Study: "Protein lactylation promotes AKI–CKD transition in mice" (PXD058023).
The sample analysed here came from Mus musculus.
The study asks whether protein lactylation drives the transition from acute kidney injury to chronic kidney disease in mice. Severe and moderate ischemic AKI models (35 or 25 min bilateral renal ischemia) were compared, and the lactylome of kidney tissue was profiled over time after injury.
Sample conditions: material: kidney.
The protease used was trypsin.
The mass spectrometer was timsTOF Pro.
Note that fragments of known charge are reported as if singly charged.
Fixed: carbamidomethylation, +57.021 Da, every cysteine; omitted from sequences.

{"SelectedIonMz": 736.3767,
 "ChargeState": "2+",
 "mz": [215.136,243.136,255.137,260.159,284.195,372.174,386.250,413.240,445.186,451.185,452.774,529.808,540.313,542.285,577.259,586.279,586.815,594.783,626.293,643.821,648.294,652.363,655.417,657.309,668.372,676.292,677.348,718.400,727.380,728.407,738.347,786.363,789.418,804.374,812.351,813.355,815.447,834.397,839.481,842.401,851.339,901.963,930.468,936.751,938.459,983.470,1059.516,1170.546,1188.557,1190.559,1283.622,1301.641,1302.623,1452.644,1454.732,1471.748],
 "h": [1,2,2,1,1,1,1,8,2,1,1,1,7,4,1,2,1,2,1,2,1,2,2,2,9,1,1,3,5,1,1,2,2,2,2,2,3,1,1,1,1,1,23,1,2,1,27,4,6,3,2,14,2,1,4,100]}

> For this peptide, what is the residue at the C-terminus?
That is histidine (H).

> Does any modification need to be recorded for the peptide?
Yes, record hydroxyisobutyrylation on K9.

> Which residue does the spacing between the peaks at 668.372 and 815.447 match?
The gap comes to 147.075. The residue that fits is phenylalanine (F), residue mass 147.068.

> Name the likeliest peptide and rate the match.
GLLEEDFQK[hydroxyisobutyryl]VAH
Assignment confidence: 90%
Alternative assignments: -

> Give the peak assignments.
y4 at 540.313 | y5 at 668.372 | y6 at 815.447 | y7 at 930.468 | y8 at 1059.516 | y9 at 1188.557 | y9^2 at 594.783 | y10 at 1301.641 | b3 at 284.195 | b4 at 413.240 | b5 at 542.285 | b6 at 657.309 | b7 at 804.374 | y9-18 at 1170.546 | y10-18 at 1283.622 | b7-18 at 786.363 | parent-18^2 at 727.380 | parent at 1471.748 | internal LE at 243.136 | internal LEE at 372.174

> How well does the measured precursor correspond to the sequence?
The error is +2.3 ppm, given a calculated m/z of 736.3750.

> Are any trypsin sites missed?
None present.

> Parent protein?
Serine hydroxymethyltransferase, cytosolic (Shmt1, P50431), residues 406 to 417.